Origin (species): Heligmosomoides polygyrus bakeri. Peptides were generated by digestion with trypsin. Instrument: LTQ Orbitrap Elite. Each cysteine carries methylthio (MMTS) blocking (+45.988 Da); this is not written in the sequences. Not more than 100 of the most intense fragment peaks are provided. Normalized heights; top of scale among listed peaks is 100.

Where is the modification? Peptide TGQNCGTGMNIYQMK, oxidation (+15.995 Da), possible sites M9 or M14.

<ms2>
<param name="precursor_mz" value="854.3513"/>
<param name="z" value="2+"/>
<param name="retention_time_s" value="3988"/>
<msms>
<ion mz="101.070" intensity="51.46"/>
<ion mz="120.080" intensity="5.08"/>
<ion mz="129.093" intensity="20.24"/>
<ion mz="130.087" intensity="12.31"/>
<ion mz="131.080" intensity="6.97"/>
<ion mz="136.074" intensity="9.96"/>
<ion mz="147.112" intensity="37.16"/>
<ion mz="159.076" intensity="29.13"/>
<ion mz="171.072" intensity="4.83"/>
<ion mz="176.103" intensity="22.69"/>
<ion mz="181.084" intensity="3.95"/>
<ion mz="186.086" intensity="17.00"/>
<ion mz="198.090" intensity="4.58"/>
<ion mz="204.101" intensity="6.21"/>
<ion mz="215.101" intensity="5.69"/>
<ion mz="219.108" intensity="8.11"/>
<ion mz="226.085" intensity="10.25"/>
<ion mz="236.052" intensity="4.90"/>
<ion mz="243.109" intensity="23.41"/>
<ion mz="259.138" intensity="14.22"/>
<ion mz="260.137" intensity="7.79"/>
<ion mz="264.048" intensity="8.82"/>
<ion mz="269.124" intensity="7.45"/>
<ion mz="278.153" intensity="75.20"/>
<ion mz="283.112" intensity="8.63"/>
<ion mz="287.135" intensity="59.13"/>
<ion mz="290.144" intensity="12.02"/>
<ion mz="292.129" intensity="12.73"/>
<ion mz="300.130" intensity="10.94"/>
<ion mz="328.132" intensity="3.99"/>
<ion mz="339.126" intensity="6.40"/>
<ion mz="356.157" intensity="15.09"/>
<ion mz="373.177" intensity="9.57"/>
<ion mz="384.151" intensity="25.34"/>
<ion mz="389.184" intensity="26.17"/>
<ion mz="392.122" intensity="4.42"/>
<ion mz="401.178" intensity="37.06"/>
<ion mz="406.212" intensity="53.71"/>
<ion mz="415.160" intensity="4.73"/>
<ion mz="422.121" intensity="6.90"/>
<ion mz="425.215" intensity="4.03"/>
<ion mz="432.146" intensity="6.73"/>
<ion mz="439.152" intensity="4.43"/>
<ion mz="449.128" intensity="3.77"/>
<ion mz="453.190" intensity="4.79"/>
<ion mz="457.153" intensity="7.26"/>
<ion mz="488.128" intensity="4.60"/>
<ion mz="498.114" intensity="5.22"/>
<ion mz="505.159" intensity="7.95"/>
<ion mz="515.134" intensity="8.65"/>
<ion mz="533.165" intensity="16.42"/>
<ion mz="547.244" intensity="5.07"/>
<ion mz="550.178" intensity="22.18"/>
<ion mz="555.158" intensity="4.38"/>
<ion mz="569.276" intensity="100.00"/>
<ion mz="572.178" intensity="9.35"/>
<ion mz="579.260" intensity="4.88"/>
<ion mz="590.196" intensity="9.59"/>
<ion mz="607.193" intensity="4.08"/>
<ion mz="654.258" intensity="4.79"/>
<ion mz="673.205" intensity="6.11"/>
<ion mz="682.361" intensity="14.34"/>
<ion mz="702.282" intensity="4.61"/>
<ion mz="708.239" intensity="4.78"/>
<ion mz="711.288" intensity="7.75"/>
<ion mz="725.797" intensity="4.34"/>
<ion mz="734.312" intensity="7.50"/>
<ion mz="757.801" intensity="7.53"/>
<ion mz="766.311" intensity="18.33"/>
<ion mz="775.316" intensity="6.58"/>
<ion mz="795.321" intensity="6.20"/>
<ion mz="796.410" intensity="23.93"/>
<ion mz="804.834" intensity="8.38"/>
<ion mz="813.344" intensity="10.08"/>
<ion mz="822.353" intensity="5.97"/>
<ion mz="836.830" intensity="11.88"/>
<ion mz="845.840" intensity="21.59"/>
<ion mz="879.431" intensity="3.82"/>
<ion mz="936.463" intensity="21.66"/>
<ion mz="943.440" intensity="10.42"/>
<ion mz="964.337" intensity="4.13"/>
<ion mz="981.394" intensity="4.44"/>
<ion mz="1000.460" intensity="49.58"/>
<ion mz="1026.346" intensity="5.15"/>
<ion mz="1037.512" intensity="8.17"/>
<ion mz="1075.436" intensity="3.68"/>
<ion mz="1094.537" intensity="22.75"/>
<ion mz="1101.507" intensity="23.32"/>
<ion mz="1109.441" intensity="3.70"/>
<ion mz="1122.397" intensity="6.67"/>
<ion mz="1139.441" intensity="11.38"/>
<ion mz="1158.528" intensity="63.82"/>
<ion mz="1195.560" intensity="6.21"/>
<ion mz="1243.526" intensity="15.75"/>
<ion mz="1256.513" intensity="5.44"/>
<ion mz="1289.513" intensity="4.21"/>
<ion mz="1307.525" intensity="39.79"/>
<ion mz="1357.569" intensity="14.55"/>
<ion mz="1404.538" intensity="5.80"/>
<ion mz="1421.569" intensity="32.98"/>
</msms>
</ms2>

The residue carrying it is M9: TGQNCGTGM[Oxidation]NIYQMK. Evidence: y2+ at 278.153, y3+ at 406.212 and y4+ at 569.276. Fits M9. Does not fit M14.

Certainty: 0.99
Peak assignments:
Imm-Q: 101.07
y1-NH3+: 130.09
a2+: 131.08
Imm-Y: 136.07
y1+: 147.11
b2+: 159.08
GQ internal: 186.09
NC-CO internal: 236.05
QN internal: 243.11
a3+: 259.14
NC internal: 264.05
b3-H2O+: 269.12
y2+: 278.15
b3+: 287.14
YQ internal: 292.13
GQN internal: 300.13
b4-NH3+: 384.15
y3-NH3+: 389.18
b4+: 401.18
y3+: 406.21
GQNC internal: 449.13
b5+: 550.18
y4+: 569.28
b6+: 607.19
y5+: 682.36
y12-H2O++: 702.28
b7+: 708.24
y12++: 711.29
y13-H2O++: 766.31
y13++: 775.32
y14-NH3++: 795.32
y6+: 796.41
precursor-CH4SO++: 822.35
precursor-NH3++: 845.84
y8-CH4SO+: 936.46
y7+: 943.44
y8+: 1000.46
b10+: 1026.35
y9-CH4SO+: 1037.51
b11-CH4SO+: 1075.44
y10-CH4SO+: 1094.54
y9+: 1101.51
b11-NH3+: 1122.40
y10+: 1158.53
y11-CH4SO+: 1243.53
y11-H2O+: 1289.51
y11+: 1307.53
y12-CH4SO+: 1357.57
y12-NH3+: 1404.54
y12+: 1421.57